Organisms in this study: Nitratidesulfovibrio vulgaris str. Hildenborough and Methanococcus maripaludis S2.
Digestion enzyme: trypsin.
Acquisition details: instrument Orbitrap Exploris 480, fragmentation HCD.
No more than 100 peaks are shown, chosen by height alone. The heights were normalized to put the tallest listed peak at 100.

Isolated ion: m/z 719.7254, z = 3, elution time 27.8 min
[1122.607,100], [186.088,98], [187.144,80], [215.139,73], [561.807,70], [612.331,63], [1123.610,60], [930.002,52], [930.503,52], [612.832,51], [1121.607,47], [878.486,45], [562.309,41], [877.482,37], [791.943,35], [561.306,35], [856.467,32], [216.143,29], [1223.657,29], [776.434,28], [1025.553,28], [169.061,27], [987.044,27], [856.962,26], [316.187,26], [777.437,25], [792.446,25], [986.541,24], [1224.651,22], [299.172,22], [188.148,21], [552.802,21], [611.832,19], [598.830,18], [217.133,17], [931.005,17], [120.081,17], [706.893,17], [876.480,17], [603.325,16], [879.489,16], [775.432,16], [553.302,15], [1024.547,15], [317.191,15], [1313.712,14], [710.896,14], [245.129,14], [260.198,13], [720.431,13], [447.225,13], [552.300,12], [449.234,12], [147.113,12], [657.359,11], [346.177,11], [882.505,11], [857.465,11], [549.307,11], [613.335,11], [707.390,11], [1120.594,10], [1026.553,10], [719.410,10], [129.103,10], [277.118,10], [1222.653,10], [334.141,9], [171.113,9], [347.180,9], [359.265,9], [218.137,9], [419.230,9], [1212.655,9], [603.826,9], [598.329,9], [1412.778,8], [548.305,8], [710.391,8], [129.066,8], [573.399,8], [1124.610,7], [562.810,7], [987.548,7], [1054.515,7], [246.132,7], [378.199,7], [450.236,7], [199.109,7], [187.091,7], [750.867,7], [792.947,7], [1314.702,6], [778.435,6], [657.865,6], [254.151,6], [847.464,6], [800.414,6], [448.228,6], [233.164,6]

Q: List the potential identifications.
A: GQIFEGIVTSDKGHDTIVIK
Chance of being right: 99%

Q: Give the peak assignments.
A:
120.081,immonium F
129.103,y1-H2O
147.113,y1
169.061,b2-NH3
186.088,b2
187.091,b2 iso1
260.198,y2
299.172,b3
334.141,internal FEG
359.265,y3
447.225,internal IFEG
448.228,internal IFEG iso1
573.399,y5
657.359,y12^2
657.865,y12^2 iso1
706.893,y13^2
707.390,y13^2 iso1
791.943,y15^2
792.446,y15^2 iso1
792.947,y15^2 iso2
847.464,y16-H2O^2
856.467,y16^2
856.962,y16^2 iso1
857.465,y16^2 iso2
882.505,y8
930.002,y17^2
930.503,y17^2 iso1
931.005,y17^2 iso2
986.541,y18^2
987.044,y18^2 iso1
1212.655,y11
1313.712,y12
1412.778,y13
Probably co-isolated: TITPFTGGIVASGSK (2+, m/z 718.40): b2 215.139, b3 316.187, y4 378.199, y5 449.234, y6 548.305, y9 775.432, y10 876.480, b10 987.548, y12 1120.594